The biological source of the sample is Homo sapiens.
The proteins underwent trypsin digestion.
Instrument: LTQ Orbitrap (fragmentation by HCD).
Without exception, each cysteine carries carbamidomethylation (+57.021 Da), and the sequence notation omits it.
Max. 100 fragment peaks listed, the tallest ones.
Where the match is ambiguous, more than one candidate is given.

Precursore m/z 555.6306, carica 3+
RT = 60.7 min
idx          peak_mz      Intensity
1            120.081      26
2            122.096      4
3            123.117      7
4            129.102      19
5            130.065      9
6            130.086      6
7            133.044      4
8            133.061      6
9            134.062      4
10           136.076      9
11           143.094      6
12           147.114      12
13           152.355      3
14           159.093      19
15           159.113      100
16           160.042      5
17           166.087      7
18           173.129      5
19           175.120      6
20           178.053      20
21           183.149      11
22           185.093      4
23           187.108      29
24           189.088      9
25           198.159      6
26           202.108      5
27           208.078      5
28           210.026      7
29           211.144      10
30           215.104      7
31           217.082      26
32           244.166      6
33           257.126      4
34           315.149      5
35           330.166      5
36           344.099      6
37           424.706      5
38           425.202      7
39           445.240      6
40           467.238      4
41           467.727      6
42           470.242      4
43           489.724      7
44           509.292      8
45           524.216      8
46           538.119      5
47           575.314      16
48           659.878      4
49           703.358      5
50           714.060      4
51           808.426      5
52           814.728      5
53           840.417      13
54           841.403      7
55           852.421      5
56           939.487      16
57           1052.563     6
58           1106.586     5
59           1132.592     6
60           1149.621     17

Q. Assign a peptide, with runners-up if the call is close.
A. SVSELPIVHRDWLN (firm, 99%)

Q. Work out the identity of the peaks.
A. [(133.061, "y1"), (703.358, "y5"), (840.417, "y6"), (939.487, "y7"), (470.242, "y7²⁺"), (1052.563, "y8"), (1149.621, "y9"), (575.314, "y9²⁺"), (187.108, "b2"), (1132.592, "y9-NH3"), (159.113, "a2"), (330.166, "int(SEL)"), (159.093, "imm W")]

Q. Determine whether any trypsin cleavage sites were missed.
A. 1 missed, following R10.

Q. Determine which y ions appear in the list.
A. y1, y5, y6, y7, y8 and y9.

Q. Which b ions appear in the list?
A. b2.